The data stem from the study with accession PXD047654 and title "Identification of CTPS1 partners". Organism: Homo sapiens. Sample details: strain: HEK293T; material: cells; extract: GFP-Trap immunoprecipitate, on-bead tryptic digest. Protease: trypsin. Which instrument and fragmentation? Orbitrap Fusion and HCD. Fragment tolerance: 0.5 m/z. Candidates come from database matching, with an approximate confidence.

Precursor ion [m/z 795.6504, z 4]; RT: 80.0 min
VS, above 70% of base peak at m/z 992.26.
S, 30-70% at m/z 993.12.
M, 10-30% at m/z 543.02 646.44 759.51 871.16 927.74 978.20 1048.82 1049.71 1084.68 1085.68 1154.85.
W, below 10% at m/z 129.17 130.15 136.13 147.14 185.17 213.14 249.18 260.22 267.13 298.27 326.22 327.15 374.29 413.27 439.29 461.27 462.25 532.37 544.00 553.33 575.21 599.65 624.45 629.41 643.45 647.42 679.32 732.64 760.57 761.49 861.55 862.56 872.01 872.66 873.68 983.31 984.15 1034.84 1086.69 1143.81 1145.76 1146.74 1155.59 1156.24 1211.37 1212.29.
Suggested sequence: QTMERERQQFEGYGLEIPDILNASNLK (0.99)
PTMs: none
Explained intensity: 68%
Cleavages seen: 10 of 26
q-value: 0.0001
Protein match: Translation machinery-associated protein 16 (TMA16, Q96EY4)
Protein positions: 115-141
Assigned peaks: 992.26 = b_16^2 | 1048.82 = b_17^2 | 1084.68 = y_10 | 543.02 = y_10^2 | 871.16 = b_14^2 | 927.74 = b_15^2 | 1085.68 = y_10 13C | 1154.85 = b_19^2 | 759.51 = y_7 | 646.44 = y_6 | 983.31 = b_16-H2O^2 | 213.14 = b_2-NH3 | 872.66 = y_8 | 760.57 = y_7 13C | 647.42 = y_6 13C | 461.27 = y_4 | 532.37 = y_5 | 732.64 = b_11^2 | 873.68 = y_8 13C | 1211.37 = b_20^2 | 136.13 = immonium Y | 462.25 = y_4 13C